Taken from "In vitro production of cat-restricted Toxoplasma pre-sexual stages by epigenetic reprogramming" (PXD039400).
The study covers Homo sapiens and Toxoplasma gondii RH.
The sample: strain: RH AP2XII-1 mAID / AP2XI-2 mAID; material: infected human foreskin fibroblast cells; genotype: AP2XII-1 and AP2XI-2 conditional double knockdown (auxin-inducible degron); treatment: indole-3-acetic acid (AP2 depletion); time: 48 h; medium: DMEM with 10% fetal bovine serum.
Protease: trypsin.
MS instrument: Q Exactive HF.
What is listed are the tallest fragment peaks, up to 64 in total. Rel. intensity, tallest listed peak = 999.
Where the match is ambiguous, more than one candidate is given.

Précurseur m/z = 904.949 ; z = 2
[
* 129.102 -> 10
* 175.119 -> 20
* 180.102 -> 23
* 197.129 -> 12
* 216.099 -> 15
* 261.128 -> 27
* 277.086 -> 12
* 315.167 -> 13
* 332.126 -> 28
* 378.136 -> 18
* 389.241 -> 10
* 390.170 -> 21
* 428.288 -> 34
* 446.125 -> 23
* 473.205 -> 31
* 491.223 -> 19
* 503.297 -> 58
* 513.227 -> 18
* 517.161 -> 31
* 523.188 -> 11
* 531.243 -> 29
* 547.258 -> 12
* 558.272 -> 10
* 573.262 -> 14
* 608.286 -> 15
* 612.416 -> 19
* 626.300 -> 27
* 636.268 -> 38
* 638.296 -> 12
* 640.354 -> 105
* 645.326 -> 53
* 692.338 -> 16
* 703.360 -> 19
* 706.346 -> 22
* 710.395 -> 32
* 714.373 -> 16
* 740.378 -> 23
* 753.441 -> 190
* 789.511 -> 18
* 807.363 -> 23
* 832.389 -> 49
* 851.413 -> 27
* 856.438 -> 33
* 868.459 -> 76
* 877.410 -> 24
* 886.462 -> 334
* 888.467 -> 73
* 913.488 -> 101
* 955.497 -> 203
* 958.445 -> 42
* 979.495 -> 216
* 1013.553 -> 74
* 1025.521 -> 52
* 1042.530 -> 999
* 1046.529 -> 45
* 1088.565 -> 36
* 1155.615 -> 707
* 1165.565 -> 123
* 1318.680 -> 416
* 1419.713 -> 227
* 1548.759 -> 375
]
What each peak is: y1 (175.119), b2-CH4SO (197.129), b2 (261.128), int(M[+15.9949]E) (277.086), int(M[+15.9949]ET) (378.136), b3 (390.170), b4-H2O (473.205), b4 (491.223), y4 (503.297), b5-H2O (636.268), y5 (640.354), y6 (753.441), y7 (868.459), y8 (955.497), y9 (1042.530), y10 (1155.615), y11 (1318.680), y13 (1548.759)
Ranking:
1. LM[+15.9949]ETYISSDIHSIQR (prob. 99%)
Modified residues: oxidation on M2
Elemental formula: C77H125N21O27S
Explained intensity: 62%
Bonds covered: 11 of 14
Species: Toxoplasma gondii